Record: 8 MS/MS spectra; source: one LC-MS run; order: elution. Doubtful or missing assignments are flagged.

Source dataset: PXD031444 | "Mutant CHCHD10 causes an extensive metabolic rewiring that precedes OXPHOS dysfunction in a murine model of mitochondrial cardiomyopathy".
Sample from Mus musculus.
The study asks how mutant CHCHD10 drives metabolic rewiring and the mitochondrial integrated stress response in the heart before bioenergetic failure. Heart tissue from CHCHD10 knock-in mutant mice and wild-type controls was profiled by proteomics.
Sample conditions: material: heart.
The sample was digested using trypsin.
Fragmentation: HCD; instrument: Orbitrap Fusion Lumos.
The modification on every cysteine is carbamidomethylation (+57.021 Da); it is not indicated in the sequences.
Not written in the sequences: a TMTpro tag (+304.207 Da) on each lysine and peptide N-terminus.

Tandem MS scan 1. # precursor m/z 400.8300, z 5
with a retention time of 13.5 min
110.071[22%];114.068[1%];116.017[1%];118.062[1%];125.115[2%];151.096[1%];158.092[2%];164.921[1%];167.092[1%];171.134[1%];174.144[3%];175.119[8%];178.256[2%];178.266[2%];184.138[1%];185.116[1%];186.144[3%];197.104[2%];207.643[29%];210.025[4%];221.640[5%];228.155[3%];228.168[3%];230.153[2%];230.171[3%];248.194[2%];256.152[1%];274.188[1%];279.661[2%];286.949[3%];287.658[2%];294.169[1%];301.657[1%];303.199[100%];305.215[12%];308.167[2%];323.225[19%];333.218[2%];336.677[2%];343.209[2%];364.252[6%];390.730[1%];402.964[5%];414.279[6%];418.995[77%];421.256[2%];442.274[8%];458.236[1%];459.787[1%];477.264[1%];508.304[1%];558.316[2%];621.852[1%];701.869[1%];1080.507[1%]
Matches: none found

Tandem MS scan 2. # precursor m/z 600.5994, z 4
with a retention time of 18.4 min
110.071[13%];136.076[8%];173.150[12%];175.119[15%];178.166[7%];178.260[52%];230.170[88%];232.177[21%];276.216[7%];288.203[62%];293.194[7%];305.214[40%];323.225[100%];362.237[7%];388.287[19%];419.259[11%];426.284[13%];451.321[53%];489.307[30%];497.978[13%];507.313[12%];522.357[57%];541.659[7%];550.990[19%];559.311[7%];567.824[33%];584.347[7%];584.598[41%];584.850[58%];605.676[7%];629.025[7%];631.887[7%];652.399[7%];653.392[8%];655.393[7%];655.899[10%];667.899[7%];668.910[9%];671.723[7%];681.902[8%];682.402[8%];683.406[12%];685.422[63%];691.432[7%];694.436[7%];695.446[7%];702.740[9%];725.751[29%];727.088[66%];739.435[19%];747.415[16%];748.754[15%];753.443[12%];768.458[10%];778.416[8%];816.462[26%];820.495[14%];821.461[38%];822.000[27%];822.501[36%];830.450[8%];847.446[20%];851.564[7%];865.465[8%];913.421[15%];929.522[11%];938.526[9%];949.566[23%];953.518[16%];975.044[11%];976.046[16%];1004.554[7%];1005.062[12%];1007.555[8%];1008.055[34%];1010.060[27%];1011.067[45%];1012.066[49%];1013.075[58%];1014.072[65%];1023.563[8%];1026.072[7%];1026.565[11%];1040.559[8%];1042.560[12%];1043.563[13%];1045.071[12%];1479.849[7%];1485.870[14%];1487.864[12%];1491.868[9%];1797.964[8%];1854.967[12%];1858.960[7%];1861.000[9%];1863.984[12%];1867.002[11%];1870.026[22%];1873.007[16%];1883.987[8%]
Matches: unidentified

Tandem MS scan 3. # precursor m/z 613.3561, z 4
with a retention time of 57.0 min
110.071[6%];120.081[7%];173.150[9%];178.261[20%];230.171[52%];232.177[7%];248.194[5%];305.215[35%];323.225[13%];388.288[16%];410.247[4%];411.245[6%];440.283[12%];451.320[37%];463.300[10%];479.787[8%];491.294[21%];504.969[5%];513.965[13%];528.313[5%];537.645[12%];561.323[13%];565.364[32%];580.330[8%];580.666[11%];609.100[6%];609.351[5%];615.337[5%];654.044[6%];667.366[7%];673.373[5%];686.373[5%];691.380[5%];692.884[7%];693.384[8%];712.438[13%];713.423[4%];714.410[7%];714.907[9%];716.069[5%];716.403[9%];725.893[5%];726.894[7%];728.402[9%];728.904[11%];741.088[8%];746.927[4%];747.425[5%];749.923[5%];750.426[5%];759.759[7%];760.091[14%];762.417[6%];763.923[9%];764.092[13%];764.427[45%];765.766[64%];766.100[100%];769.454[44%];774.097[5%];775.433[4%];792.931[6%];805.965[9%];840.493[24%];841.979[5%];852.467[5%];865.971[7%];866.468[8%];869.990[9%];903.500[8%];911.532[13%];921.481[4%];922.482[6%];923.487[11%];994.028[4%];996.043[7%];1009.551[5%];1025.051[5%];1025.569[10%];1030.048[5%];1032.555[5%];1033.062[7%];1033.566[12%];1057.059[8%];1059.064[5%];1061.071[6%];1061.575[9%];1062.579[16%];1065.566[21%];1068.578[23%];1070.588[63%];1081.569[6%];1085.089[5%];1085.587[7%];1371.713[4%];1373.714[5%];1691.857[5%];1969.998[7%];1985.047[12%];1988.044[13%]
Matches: not identified

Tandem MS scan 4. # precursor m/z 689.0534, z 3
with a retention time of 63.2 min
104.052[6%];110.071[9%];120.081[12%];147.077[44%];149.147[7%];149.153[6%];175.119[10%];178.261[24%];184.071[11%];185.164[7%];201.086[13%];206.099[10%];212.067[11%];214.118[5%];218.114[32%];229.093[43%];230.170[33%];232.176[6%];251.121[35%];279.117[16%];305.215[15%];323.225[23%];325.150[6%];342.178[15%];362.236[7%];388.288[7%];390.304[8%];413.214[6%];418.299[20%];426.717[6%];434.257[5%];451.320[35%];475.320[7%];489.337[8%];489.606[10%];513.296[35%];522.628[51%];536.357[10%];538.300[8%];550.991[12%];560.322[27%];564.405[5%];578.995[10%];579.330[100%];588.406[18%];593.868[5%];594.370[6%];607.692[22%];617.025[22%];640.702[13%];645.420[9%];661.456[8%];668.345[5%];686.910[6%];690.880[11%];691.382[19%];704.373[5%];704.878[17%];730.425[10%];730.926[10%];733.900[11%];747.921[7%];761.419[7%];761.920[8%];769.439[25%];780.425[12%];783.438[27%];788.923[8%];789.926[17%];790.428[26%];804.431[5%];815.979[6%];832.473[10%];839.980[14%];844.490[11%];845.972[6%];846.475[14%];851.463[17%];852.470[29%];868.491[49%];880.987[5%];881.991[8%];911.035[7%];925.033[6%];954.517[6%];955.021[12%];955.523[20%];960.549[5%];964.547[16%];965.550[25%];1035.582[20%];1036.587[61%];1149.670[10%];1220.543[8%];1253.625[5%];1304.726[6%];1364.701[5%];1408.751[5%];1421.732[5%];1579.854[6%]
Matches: unassigned

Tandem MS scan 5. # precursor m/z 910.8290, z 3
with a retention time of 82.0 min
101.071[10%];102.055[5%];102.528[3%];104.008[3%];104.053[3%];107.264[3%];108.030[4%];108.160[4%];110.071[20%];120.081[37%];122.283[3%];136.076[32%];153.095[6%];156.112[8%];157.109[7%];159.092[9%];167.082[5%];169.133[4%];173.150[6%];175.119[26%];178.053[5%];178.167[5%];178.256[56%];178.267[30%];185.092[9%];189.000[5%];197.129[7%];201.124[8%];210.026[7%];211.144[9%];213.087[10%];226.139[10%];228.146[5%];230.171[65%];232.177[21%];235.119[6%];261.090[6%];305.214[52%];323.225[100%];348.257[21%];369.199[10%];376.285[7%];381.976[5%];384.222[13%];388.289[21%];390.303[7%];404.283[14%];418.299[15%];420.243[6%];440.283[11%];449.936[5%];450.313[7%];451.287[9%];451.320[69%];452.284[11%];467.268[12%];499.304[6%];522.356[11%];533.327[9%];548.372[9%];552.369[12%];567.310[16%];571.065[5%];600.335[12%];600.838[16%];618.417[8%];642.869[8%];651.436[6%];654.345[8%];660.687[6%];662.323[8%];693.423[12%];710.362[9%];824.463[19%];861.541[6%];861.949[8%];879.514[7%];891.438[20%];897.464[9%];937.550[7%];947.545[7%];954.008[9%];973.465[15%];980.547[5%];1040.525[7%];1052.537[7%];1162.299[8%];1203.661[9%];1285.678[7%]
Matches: no reliable match

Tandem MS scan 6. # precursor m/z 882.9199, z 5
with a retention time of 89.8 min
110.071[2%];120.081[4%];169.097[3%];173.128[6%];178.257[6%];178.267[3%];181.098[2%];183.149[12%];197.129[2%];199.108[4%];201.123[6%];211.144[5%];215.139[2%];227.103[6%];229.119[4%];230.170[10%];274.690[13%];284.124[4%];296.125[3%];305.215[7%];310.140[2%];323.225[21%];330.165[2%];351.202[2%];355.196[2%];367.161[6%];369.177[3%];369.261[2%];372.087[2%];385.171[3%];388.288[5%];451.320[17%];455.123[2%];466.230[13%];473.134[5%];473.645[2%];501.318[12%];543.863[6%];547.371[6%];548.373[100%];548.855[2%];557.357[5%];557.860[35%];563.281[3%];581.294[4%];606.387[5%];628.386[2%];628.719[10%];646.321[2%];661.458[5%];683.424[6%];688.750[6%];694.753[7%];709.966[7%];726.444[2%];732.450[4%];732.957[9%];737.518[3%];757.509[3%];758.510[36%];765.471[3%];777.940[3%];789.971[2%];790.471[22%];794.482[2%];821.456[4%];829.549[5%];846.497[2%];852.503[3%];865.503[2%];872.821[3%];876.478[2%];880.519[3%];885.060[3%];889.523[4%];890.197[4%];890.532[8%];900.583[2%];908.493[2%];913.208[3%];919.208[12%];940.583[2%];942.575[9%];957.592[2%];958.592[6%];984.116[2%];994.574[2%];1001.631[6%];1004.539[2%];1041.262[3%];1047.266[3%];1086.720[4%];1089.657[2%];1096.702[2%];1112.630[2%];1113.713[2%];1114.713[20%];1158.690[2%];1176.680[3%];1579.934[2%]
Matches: unassigned

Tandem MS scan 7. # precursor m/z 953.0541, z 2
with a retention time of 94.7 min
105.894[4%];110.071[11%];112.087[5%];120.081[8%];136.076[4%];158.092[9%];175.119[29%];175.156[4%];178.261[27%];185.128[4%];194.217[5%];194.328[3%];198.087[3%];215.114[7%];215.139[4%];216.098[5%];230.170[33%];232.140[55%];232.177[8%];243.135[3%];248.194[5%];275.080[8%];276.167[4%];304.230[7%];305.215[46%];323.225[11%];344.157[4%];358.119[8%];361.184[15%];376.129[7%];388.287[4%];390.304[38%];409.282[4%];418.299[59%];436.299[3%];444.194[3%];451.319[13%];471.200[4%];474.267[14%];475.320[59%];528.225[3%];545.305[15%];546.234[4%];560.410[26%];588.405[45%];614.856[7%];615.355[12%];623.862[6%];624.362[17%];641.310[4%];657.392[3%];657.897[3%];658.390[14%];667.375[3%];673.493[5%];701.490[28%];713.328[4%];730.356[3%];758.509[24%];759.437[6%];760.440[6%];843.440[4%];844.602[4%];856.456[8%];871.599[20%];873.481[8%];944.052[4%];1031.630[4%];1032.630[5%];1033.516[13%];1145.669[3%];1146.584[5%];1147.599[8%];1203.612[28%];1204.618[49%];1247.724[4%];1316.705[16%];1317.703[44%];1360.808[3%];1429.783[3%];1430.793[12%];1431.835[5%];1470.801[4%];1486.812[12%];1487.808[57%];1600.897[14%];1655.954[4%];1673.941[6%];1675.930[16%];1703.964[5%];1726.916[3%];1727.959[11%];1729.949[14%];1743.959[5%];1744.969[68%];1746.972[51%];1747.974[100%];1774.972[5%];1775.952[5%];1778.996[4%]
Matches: unassigned
Seems to contain ions of: LGILGLCNTLAIEGR (2+), giving 175.119: y1, 232.140: y2, 361.184: y3, 474.267: y4, 475.320: b2, 545.305: y5, 588.405: b3, 658.390: y6, 701.490: b4, 758.509: b5, 759.437: y7, 871.599: b6, 873.481: y8, 1031.630: b7, 1033.516: y9, 1145.669: b8, 1203.612: y11, 1316.705: y12, 1429.783: y13, 1486.812: y14

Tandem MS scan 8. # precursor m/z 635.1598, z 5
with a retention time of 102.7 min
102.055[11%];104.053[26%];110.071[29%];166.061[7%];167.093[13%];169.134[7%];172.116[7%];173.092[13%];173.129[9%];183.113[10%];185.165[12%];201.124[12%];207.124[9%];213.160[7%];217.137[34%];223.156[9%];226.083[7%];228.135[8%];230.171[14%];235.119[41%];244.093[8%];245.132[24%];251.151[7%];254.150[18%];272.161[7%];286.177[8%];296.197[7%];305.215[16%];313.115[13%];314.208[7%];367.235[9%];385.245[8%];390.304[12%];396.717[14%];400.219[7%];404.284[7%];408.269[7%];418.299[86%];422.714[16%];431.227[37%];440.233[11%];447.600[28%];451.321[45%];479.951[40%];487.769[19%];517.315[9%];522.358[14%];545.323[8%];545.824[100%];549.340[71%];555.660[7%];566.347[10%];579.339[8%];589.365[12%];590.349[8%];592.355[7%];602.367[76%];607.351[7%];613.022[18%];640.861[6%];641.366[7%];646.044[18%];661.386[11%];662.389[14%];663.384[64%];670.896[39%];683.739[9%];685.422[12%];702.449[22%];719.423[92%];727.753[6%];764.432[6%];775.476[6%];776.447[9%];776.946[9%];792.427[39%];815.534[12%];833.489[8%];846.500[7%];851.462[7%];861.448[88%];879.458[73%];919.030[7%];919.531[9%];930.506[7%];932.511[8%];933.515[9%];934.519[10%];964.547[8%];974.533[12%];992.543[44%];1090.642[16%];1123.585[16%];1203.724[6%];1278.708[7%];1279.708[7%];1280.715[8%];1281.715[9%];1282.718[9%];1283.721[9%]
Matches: no peptide assigned